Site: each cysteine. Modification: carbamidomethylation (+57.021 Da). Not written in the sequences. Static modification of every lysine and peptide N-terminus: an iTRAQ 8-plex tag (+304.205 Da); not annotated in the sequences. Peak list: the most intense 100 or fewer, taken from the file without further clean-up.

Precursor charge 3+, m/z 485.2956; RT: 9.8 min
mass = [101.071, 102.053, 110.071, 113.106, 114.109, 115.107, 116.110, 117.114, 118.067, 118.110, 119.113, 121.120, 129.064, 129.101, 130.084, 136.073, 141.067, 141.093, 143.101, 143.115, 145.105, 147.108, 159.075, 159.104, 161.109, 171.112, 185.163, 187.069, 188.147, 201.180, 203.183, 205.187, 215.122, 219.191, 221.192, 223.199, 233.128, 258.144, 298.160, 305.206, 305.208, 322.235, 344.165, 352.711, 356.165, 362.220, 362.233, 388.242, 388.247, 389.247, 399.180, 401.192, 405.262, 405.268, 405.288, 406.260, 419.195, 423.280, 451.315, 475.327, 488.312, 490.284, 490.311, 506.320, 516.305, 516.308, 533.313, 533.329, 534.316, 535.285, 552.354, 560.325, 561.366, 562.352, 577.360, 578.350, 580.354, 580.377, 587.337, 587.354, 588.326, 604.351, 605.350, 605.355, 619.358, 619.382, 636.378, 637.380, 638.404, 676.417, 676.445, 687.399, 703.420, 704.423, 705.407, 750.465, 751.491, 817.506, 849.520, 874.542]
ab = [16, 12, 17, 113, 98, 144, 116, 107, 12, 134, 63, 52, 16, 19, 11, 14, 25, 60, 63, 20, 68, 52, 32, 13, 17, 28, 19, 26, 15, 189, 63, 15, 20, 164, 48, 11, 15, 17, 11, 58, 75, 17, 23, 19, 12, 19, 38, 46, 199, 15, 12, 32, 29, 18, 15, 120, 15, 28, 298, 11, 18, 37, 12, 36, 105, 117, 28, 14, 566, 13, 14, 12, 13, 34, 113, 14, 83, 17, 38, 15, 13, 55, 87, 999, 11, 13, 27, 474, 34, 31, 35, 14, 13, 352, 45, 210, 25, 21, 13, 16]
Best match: TQAVLGEK (confident, 99%)
Chemical formula: C50[13C]14H112N16[15N]2O19
Intensity explained: 66%
Cleavages seen: 7 of 7
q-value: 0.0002
Precursor neutral mass: 1452.865 Da
Stretches of unproven order: none
Marked peaks: 101.071 is immonium Q | 102.053 is immonium E | 113.106 is tag reporter | 114.109 is tag reporter | 115.107 is tag reporter | 116.110 is tag reporter | 117.114 is tag reporter | 118.110 is tag reporter | 119.113 is tag reporter | 121.120 is tag reporter | 159.075 is internal-GE-CO | 171.112 is internal-AV | 187.069 is internal-GE | 406.260 is b1 | 451.315 is y1 | 506.320 is a2 | 516.305 is y7-NH3²⁺ | 516.308 is b2-H2O | 534.316 is b2 | 562.352 is y2-H2O | 577.360 is a3 | 580.354 is y2 | 587.337 is b3-H2O | 588.326 is b3-NH3 | 605.355 is b3 | 637.380 is y3 | 687.399 is b4-NH3 | 704.423 is b4 | 750.465 is y4 | 817.506 is b5

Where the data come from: Biological source: Arachis hypogaea. Recorded for this sample: run type: fraction series; material: shell; extract: high-pH reversed-phase peptide fraction; itraq channels: mixed treatment conditions. The digesting enzyme was trypsin. Analysis was carried out on TripleTOF 5600.